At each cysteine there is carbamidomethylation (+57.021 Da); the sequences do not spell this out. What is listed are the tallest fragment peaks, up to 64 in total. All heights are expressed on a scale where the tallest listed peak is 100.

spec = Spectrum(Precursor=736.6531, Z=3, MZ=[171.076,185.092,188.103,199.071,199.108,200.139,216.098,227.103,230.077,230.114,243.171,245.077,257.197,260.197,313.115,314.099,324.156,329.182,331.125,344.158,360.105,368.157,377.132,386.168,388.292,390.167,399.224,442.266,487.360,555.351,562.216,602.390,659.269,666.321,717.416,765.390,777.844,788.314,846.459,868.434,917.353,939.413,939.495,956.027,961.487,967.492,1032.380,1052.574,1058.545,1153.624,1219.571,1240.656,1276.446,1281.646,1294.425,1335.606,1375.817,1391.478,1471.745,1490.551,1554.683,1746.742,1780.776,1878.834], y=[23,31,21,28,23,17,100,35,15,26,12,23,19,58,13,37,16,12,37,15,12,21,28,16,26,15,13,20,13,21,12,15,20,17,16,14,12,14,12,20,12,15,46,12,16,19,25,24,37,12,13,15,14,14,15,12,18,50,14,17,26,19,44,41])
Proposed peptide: TNDPPEYGDEEDEDDVKKL, probability 99%
Mods: none
Precursor error: -0.7 ppm
Share of listed intensity explained: 41%
Protein's organism: Caenorhabditis elegans
Fragment assignments: 188.103 [a(2)], 199.071 [b(2)-NH3], 216.098 [b(2)], 243.171 [y(2)-NH3], 260.197 [y(2)], 313.115 [b(3)-H2O], 314.099 [b(3)-NH3], 324.156 [internal PPE], 331.125 [b(3)], 360.105 [internal DED], 388.292 [y(3)], 390.167 [internal PEY], 487.360 [y(4)], 562.216 [internal PEYGD], 602.390 [y(5)], 659.269 [internal PPEYGD], 717.416 [y(6)], 777.844 [y(13)(2+)], 846.459 [y(7)], 939.413 [y(16)(2+)], 961.487 [y(8)], 1219.571 [y(10)], 1554.683 [y(13)], 1780.776 [y(15)]

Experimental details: The biological source of the sample is Caenorhabditis elegans. Sample conditions: strain: syp-4::ha(ie29); gfp::cosa-1(meIs8); genotype: HA-tagged SYP-4, GFP-tagged COSA-1; material: meiotic nuclei from germline; time: young adult (48 hours after L1); medium: peptone-enriched nematode growth medium with E. coli OP50; treatment: bait: anti-HA antibody (SYP-4::HA); extract: anti-HA immunoprecipitation, in-gel digestion. Proteins were digested with chymotrypsin.